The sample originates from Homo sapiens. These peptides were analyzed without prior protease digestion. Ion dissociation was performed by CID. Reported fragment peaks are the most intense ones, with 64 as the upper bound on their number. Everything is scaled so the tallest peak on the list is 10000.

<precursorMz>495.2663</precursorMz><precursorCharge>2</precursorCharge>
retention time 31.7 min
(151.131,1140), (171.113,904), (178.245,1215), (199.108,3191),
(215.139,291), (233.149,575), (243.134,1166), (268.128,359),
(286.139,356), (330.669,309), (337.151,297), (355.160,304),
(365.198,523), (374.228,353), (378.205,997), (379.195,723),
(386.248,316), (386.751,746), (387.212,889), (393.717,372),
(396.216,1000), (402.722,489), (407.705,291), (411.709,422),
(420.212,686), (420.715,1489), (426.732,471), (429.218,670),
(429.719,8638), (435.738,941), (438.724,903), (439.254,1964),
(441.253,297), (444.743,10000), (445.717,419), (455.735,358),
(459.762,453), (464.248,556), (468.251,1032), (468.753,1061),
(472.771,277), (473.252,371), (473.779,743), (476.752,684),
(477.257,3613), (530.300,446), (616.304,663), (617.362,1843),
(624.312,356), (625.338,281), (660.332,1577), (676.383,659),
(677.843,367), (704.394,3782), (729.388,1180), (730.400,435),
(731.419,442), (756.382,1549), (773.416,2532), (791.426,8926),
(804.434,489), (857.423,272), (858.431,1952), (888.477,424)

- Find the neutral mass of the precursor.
  The expression (m/z − 1.00728) × 2 evaluates to 988.518 Da.

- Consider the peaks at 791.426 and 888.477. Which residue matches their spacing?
  It works out to 97.051, which fits proline (P) (residue mass 97.053).

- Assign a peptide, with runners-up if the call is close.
  TPSSSRLEL [very high]

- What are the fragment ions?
  y3 at 374.23, y5 at 617.36, y6 at 704.39, y7 at 791.43, y7++ at 396.22, y8 at 888.48, y8++ at 444.74, b2 at 199.11, b3 at 286.14, b6 at 616.30, b7 at 729.39, b7++ at 365.20, b8 at 858.43, b8++ at 429.72, y2-H2O at 243.13, y7-H2O at 773.42, y7-H2O++ at 387.21, y8-H2O++ at 435.74, b3-H2O at 268.13, b4-H2O at 355.16, b8-H2O++ at 420.72, a2 at 171.11
Probably co-isolated: SPQGRVMTI, charge 2, m/z 494.77; its peaks: y2 at 233.15, b6 at 625.34, y6 at 676.38, b7 at 756.38, y7 at 804.43, b8 at 857.42